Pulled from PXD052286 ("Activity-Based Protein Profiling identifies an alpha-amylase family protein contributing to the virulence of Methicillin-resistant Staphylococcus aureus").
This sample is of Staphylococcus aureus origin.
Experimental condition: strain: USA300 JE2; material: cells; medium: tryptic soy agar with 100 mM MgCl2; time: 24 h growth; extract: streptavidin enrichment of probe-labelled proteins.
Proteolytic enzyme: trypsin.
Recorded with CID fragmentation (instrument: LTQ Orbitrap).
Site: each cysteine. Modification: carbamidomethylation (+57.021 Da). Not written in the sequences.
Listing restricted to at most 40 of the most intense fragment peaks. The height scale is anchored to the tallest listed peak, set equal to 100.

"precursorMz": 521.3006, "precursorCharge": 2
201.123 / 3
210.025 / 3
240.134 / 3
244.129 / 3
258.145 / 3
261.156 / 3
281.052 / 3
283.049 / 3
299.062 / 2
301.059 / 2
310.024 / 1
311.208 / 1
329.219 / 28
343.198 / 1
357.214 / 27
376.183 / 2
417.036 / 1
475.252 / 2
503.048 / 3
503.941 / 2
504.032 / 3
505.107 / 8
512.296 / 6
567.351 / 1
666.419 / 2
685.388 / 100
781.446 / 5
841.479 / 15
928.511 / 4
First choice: ISGVPIVDNK
Assignment confidence: 99%
Other possibilities: none close
Modified residues: none
Calculated monoisotopic mass: 1040.5866 Da
Backbone bonds with an ion: 7 of 9
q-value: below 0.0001
Taxon: Staphylococcus aureus
Neutral mass: 1040.587 Da
Peak labels: 201.123 = b2; 240.134 = b3-H2O; 244.129 = y2-NH3; 258.145 = b3; 261.156 = y2; 329.219 = a4; 343.198 = y6(2+); 357.214 = b4; 376.183 = y3; 475.252 = y4; 512.296 = precursor-H2O(2+); 567.351 = b6; 666.419 = b7; 685.388 = y6; 781.446 = b8; 841.479 = y8; 928.511 = y9